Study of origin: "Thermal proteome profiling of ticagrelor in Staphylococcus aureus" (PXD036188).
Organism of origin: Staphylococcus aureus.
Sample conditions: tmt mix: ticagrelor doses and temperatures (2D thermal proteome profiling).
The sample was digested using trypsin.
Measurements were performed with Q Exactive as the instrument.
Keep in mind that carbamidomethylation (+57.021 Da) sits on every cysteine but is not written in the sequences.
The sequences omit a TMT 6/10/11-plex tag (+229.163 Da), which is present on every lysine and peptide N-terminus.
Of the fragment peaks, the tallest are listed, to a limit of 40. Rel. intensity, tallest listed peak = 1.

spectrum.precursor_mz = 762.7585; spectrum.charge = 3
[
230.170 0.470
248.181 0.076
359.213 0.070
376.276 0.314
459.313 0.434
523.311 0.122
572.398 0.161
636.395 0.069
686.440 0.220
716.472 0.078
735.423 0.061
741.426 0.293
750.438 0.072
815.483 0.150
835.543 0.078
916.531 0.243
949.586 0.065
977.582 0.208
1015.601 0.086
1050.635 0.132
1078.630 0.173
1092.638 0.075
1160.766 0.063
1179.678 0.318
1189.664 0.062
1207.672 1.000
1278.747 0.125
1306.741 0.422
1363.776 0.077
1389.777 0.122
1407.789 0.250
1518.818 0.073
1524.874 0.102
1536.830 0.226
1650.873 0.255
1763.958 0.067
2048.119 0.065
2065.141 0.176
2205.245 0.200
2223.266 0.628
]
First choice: EKFNTEVTENLM(+15.99)K
P(correct): 99%
Runners-up: nothing close
PTMs: oxidation on M12; Formula: C92[13C]12H171N20[15N]3O31S; Calculated mass: 2285.2546 Da; Precursor mass error: -0.4 ppm; Bonds covered: 11 of 12; Species: Staphylococcus aureus; Neutral mass: 2285.254 Da
Ion assignments:
1207.672,b(6)
230.170,intact tag
459.313,y(2)-CH4SO
1306.741,b(7)
1179.678,a(6)
376.276,y(1)
741.426,prec-CH4SO+++
1650.873,b(10)
1407.789,b(8)
916.531,y(6)-CH4SO
1536.830,b(9)
686.440,y(4)-CH4SO
977.582,b(4)
1078.630,b(5)
572.398,y(3)-CH4SO
815.483,y(5)-CH4SO
1050.635,a(5)
1278.747,a(7)
523.311,y(2)
1389.777,b(8)-H2O
1015.601,y(7)-CH4SO
835.543,a(3)
716.472,b(2)
1518.818,b(9)-H2O
750.438,y(4)
359.213,b(1)
636.395,y(3)
1763.958,b(11)
949.586,a(4)
1189.664,b(6)-H2O